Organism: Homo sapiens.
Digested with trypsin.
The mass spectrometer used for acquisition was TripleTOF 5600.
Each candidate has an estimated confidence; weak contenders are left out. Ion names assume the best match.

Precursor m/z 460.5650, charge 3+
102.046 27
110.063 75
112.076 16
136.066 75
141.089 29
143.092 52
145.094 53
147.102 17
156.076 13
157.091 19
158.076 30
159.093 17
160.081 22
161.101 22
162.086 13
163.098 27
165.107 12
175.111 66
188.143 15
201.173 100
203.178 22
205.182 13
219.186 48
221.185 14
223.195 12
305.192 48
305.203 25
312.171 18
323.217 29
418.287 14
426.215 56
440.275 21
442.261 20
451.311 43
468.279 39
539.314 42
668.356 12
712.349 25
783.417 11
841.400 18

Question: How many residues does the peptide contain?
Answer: 8 amino acid residues.

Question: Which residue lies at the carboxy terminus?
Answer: The residue is arginine (R).

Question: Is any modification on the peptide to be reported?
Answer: Yes, it bears an iTRAQ 8-plex tag on the N-terminus.

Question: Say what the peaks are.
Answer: 426.215: y(3) +NHR, 539.314: y(4) +I, 668.356: y(5) +E, 468.279: b(1) +(itraq8)-Y, 712.349: b(3) +ED, 841.400: b(4) +E, 440.275: a(1)

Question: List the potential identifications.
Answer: (itraq8)-YEDEINHR [probable, 95%]

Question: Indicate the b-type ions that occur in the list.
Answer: b1, b3 and b4.

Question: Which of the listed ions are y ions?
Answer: y3, y4 and y5.